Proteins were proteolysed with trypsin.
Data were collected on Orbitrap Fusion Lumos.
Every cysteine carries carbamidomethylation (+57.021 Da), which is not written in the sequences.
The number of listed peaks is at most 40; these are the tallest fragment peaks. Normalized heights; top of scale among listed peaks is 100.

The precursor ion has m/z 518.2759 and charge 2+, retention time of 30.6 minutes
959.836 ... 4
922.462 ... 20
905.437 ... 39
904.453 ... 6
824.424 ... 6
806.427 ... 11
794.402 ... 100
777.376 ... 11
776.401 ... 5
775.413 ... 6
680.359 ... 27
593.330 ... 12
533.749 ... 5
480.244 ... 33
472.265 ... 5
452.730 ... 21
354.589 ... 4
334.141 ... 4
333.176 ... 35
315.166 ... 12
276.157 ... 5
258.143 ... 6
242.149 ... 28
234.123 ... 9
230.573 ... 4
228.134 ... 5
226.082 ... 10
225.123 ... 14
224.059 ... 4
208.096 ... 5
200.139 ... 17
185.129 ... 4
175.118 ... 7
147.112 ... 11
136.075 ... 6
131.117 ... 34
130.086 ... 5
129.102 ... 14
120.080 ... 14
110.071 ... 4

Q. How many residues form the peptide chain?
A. It contains 9 residues.

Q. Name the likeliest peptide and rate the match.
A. IQNSLFGEK
Match confidence: 99%

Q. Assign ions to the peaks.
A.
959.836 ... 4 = ?
922.462 ... 20 = y(8)
905.437 ... 39 = y(8)-NH3
904.453 ... 6 = y(8)-H2O
824.424 ... 6 = ?
806.427 ... 11 = ?
794.402 ... 100 = y(7)
777.376 ... 11 = y(7)-NH3
776.401 ... 5 = ?
775.413 ... 6 = ?
680.359 ... 27 = y(6)
593.330 ... 12 = y(5)
533.749 ... 5 = ?
480.244 ... 33 = y(4)
472.265 ... 5 = ?
452.730 ... 21 = y(8)-H2O++
354.589 ... 4 = ?
334.141 ... 4 = int. FGE
333.176 ... 35 = y(3)
315.166 ... 12 = y(3)-H2O
276.157 ... 5 = y(2)
258.143 ... 6 = y(2)-H2O
242.149 ... 28 = b(2)
234.123 ... 9 = ?
230.573 ... 4 = ?
228.134 ... 5 = ?
226.082 ... 10 = ?
225.123 ... 14 = b(2)-NH3
224.059 ... 4 = ?
208.096 ... 5 = ?
200.139 ... 17 = ?
185.129 ... 4 = ?
175.118 ... 7 = ?
147.112 ... 11 = y(1)
136.075 ... 6 = ?
131.117 ... 34 = ?
130.086 ... 5 = y(1)-NH3
129.102 ... 14 = y(1)-H2O
120.080 ... 14 = F immonium
110.071 ... 4 = ?

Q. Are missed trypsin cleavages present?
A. Zero.

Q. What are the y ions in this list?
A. y1, y2, y3, y4, y5, y6, y7 and y8.

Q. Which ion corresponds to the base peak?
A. m/z 794.402: y(7), the last 7 residues (NSLFGEK), charge 1+.